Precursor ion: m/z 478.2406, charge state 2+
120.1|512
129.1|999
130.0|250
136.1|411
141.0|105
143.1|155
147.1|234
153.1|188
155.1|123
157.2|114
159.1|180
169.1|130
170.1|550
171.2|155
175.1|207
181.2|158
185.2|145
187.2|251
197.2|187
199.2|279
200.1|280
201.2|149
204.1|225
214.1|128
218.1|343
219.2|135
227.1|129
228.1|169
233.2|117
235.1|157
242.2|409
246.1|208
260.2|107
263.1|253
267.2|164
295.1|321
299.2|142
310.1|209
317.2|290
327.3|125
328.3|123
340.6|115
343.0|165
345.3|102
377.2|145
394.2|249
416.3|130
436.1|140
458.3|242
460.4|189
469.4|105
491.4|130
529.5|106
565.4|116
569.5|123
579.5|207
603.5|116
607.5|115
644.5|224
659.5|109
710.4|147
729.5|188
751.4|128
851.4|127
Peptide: NMMYVLKG, 99%
Modifications: none | Mass error: -0.1 ppm | Source protein: Flagellar basal body rod protein FlgB (flgB, P57419) | Location: 126-133 | Measured neutral mass: 954.467 Da | Stretches of unproven order: N1-M2, K7-G8
Annotated peaks:
m/z 136.1: Y immonium
m/z 187.2: y2-NH3
m/z 204.1: y2
m/z 218.1: a2
m/z 228.1: b2-H2O
m/z 246.1: b2
m/z 299.2: y3-H2O
m/z 317.2: y3
m/z 377.2: b3
m/z 416.3: y4
m/z 469.4: prec-H2O++
m/z 579.5: y5
m/z 710.4: y6

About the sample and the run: Sample species: Buchnera aphidicola str. APS (Acyrthosiphon pisum). Buchnera cells isolated from pea aphids, lysed (lysozyme, EDTA, Triton, DNase), pH 10, 5000g spins, 30,000g pellet in TET buffer; SDS-PAGE bands excised; C18 nanoLC-MS/MS on Orbitrap Fusion, HCD; SEQUEST/Proteome Discoverer. The sample: strain: APS (symbiont of Acyrthosiphon pisum); material: Buchnera cells isolated from pea aphids; host: Acyrthosiphon pisum line LSR1, 4th instar. Digestion of the proteins employed trypsin. The mass spectrometer used for acquisition was Orbitrap Fusion. Fragment masses are of low resolution, good to about 0.5 m/z.